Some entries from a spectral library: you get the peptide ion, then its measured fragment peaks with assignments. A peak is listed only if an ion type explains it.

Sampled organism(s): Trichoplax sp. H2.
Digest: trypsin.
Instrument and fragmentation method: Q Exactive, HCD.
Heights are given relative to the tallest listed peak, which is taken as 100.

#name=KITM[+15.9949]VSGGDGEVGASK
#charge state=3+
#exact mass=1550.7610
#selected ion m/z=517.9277
# m/z|Abund|Annotation
72.081|100|Imm-V
74.061|6|y1++
84.045|21|Imm-E-H2O
84.081|51|Imm-K-NH3
86.097|74|Imm-L/I
102.055|17|Imm-E
129.102|61|y1-H2O
130.086|7|y1-NH3
145.061|6|internal SG
147.113|14|y1
173.056|5|internal GD
201.123|33|internal EV-CO
216.134|6|y2-H2O
229.119|15|internal EV
234.145|20|y2
249.090|16|internal TM[+15.9949]
305.182|6|y3
330.178|5|b6-NH3++
362.204|50|y4
426.271|7|b4-CH4SO
461.272|29|y5
490.270|8|b4
589.339|5|b5
647.330|18|y7
876.407|6|y10
Assignment confidence: 99%